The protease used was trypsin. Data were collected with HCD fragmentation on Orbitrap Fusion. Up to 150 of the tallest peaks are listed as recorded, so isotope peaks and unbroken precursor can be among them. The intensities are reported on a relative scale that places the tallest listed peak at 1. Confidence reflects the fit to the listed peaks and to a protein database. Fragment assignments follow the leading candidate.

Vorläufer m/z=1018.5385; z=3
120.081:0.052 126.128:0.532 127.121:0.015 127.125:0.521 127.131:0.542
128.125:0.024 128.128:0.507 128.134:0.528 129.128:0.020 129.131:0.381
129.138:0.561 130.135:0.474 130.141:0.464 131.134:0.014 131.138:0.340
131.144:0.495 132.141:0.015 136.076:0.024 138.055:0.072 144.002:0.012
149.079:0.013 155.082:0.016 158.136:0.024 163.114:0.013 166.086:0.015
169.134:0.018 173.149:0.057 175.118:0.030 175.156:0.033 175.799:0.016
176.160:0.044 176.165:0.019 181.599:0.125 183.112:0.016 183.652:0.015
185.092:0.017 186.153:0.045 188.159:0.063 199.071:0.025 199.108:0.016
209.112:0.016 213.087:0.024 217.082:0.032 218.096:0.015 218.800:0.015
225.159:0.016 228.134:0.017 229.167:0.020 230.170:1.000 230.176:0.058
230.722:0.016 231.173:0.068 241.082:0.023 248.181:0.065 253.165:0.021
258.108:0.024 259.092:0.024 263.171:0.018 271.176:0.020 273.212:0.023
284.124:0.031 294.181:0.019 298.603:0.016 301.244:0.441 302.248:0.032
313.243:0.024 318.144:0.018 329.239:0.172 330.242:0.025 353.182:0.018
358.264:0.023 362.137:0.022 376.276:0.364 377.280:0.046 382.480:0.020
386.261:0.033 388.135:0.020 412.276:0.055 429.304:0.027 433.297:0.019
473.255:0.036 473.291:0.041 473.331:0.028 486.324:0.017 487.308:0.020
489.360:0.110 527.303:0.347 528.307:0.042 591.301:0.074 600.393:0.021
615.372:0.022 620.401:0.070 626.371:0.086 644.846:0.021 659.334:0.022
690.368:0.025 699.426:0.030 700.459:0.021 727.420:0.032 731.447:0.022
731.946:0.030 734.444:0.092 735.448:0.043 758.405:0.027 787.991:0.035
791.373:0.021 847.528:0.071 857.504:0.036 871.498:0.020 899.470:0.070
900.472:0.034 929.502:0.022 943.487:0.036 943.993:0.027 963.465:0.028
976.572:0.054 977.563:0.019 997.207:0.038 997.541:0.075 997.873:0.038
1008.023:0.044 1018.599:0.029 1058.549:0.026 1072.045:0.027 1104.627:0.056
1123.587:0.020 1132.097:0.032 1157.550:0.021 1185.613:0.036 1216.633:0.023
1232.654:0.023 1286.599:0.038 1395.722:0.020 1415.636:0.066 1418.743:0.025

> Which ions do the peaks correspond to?
mz,ion
376.276,y1
489.360,y2
620.401,y3
734.444,y4
847.528,y5
976.572,y6
1104.627,y7
731.447,y8²⁺
787.991,y9²⁺
1132.097,y15²⁺
329.239,b1
591.301,b3
690.368,b4
963.465,b7
358.264,y1-H2O
1123.587,y15-NH3²⁺
412.276,b2-CH4SO
527.303,b3-CH4SO
626.371,b4-CH4SO
727.420,b5-CH4SO
899.470,b7-CH4SO
1157.550,b9-CH4SO
1286.599,b10-CH4SO
1415.636,b11-CH4SO
301.244,a1
997.207,precursor-CH4SO³⁺
362.137,M[Oxidation]DV internal
388.135,EEE internal
600.393,EIK[TMT6plex] internal
230.170,intact tag
126.128,reporter
127.121,reporter
127.125,reporter
127.131,reporter
128.125,reporter
128.128,reporter
128.134,reporter
129.128,reporter
129.131,reporter
129.138,reporter
130.135,reporter
130.141,reporter
131.134,reporter
131.138,reporter
131.144,reporter
132.141,reporter 13C
231.173,intact tag 13C
302.248,a1 13C
330.242,b1 13C
377.280,y1 13C
528.307,b3-CH4SO 13C
731.946,y8²⁺ 13C
735.448,y4 13C
900.472,b7-CH4SO 13C
997.541,precursor-CH4SO³⁺ 13C
997.873,precursor-CH4SO³⁺ 13C2

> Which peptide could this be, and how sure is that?
[TMT6plex]-VM[Oxidation]DVTGDEEEEIK[TMT6plex]QEINMLK[TMT6plex]
Confidence: 99%

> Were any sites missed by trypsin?
1 found, after K13.

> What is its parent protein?
non-specific serine/threonine protein kinase (Tnik, A0A0G2K490), residues 55 to 74.

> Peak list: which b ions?
b1, b3, b4 and b7.

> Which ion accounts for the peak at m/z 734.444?
m/z 734.444 is identified as y4, representing the last 4 residues (NMLK), charge 1+.